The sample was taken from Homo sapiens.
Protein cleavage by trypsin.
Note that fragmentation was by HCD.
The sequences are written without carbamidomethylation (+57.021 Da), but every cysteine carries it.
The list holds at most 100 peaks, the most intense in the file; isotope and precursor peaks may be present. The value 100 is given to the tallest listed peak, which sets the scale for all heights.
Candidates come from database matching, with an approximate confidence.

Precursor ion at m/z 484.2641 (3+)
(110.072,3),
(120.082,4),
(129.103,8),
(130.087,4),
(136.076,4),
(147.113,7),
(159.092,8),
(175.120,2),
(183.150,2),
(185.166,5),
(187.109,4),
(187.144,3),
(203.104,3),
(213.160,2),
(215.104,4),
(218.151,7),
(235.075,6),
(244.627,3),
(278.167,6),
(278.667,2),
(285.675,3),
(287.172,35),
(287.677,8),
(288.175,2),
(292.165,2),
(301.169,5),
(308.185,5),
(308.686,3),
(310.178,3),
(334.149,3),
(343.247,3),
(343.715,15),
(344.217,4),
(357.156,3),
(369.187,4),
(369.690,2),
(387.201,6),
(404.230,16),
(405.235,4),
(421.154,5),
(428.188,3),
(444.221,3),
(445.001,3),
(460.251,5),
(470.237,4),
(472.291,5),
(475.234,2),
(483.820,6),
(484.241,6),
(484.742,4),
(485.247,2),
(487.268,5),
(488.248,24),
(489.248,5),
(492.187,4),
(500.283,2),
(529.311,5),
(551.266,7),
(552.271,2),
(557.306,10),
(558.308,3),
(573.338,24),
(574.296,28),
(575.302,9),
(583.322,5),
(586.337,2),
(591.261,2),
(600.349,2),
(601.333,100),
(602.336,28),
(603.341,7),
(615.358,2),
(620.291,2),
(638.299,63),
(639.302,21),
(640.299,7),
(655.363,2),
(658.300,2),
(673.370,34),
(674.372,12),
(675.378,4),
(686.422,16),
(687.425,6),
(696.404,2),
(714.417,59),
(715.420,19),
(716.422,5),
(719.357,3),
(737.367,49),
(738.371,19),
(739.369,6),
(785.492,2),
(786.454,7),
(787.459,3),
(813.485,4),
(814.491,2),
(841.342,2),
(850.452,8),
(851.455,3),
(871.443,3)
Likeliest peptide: TERTIIVSM[Oxidation]WAK
Estimated confidence: very high
Mods: oxidation on M9 | Formula: C64H107N17O19S | Theoretical neutral mass: 1449.7650 Da | Share of listed intensity explained: 79% | Backbone bonds with an ion: 9 of 11 | From protein: Hemoglobin subunit zeta (HBZ, P02008) | Measured neutral mass: 1449.770 Da | Residues the ladder does not order: T1-R3
Explained peaks: 129.103 (y1-H2O), 130.087 (y1-NH3), 147.113 (y1), 159.092 (Imm-W), 185.166 (int IV-CO), 187.109 (int VS), 203.104 (a2), 213.160 (int IV), 218.151 (y2), 235.075 (int SM[Oxidation]), 244.627 (b4 2+), 292.165 (b5-H2O 2+), 301.169 (b5 2+), 369.187 (y6 2+), 369.690 (y6 2+ isotope), 387.201 (b3), 404.230 (y3), 405.235 (y3 isotope), 421.154 (int SM[Oxidation]W), 460.251 (a4), 470.237 (b4-H2O), 487.268 (y4-CH4SO), 488.248 (b4), 489.248 (b4 isotope), 500.283 (int ERTI), 551.266 (y4), 552.271 (y4 isotope), 573.338 (a5), 574.296 (y5-CH4SO), 575.302 (y5-CH4SO isotope), 583.322 (b5-H2O), 601.333 (b5), 602.336 (b5 isotope), 603.341 (b5 2nd isotope), 620.291 (y5-H2O), 638.299 (y5), 639.302 (y5 isotope), 673.370 (y6-CH4SO), 674.372 (y6-CH4SO isotope), 675.378 (y6-CH4SO 2nd isotope), 686.422 (a6), 687.425 (a6 isotope), 696.404 (b6-H2O), 714.417 (b6), 715.420 (b6 isotope), 716.422 (b6 2nd isotope), 719.357 (y6-H2O), 737.367 (y6), 738.371 (y6 isotope), 739.369 (y6 2nd isotope), 785.492 (a7), 786.454 (y7-CH4SO), 787.459 (y7-CH4SO isotope), 813.485 (b7), 814.491 (b7 isotope), 850.452 (y7), 851.455 (y7 isotope)